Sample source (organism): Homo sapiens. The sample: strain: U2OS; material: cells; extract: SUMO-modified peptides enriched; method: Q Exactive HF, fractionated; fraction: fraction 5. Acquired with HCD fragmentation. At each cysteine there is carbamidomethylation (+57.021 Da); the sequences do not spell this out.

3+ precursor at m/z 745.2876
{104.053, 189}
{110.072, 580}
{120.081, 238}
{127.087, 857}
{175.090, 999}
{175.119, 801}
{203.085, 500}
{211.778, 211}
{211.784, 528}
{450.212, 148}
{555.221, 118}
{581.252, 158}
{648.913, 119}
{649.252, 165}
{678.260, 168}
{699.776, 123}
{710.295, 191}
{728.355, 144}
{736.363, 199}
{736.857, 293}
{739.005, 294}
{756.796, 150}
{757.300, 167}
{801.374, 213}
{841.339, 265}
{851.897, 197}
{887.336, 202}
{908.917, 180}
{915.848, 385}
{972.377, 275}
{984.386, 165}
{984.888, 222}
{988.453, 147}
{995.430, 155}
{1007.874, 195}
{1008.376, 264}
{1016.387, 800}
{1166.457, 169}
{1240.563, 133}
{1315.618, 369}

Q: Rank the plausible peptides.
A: AMSNGNM[Oxidation]NTMGHMMEMMGSR (confidence 0.99)

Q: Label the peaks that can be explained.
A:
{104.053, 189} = M immonium
{110.072, 580} = H immonium
{120.081, 238} = n/a
{127.087, 857} = n/a
{175.090, 999} = a2+
{175.119, 801} = y1+
{203.085, 500} = b2+
{211.778, 211} = n/a
{211.784, 528} = n/a
{450.212, 148} = y4+
{555.221, 118} = y9++
{581.252, 158} = y5+
{648.913, 119} = y17+++
{649.252, 165} = y11++
{678.260, 168} = n/a
{699.776, 123} = y12++
{710.295, 191} = y6+
{728.355, 144} = n/a
{736.363, 199} = n/a
{736.857, 293} = n/a
{739.005, 294} = n/a
{756.796, 150} = y13++
{757.300, 167} = y13++ isotope
{801.374, 213} = n/a
{841.339, 265} = y7+
{851.897, 197} = n/a
{887.336, 202} = y15++
{908.917, 180} = n/a
{915.848, 385} = y16++
{972.377, 275} = y8+
{984.386, 165} = y18-CH4SO++
{984.888, 222} = y18-CH4SO++ isotope
{988.453, 147} = n/a
{995.430, 155} = n/a
{1007.874, 195} = y18-NH3++
{1008.376, 264} = y18-NH3++ isotope
{1016.387, 800} = y18++
{1166.457, 169} = y10+
{1240.563, 133} = n/a
{1315.618, 369} = n/a